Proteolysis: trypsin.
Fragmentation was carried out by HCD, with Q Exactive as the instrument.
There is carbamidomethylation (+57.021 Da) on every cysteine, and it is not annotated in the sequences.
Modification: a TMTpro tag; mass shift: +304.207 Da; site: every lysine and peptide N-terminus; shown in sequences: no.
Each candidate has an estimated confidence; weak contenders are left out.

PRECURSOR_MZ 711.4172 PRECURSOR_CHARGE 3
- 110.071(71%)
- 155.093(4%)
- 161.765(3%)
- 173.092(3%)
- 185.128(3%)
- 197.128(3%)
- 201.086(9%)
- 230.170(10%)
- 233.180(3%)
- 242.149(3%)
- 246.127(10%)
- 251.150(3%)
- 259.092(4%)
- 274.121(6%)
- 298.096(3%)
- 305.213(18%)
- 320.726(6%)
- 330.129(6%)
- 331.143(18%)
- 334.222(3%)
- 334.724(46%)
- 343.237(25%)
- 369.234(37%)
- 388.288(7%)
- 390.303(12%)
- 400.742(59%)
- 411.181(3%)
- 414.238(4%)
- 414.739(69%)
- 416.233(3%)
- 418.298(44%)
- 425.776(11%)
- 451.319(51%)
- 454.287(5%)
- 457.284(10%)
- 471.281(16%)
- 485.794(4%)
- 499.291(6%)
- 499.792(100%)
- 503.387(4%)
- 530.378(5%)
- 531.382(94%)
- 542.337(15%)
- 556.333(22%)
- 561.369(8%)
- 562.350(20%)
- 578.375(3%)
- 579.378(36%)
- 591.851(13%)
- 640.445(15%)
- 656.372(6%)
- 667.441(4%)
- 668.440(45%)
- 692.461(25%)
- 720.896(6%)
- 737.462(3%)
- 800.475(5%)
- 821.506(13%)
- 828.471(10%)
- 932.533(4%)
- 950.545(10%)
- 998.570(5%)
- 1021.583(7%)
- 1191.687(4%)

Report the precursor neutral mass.
Take the m/z, subtract 1.00728, multiply what remains by 3, and you get 2131.230 Da.

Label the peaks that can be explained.
499.79 (b6++), 531.38 (b2), 110.07 (immonium H), 414.74 (b4++), 451.32 (y1), 334.72 (b3++), 668.44 (b3), 418.30 (b1), 579.38 (y2), 692.46 (y3), 556.33 (b7++), 562.35 (y2-NH3), 305.21 (intact tag), 331.14 (int. CLG), 471.28 (b5++), 640.45 (a3), 591.85 (b8++), 821.51 (y4), 390.30 (a1), 246.13 (int. CL-CO), 828.47 (b4), 950.55 (y5), 201.09 (int. AE), 561.37 (y2-H2O), 1021.58 (y6), 656.37 (b9++), 720.90 (b10++), 274.12 (int. CL), 330.13 (int. AEE), 998.57 (b6), 800.48 (a4), 259.09 (int. EE), 932.53 (y5-H2O), 1191.69 (y8), 503.39 (a2), 242.15 (int. IQ), 298.10 (int. HC), 185.13 (int. LA), 411.18 (int. LHC), 251.15 (int. LH), 173.09 (int. AE-CO)

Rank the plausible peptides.
ILHCLGLAEEIQK
Confidence: 99%

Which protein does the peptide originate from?
Biliverdin reductase A (BLVRA, P53004), residues 278 to 290.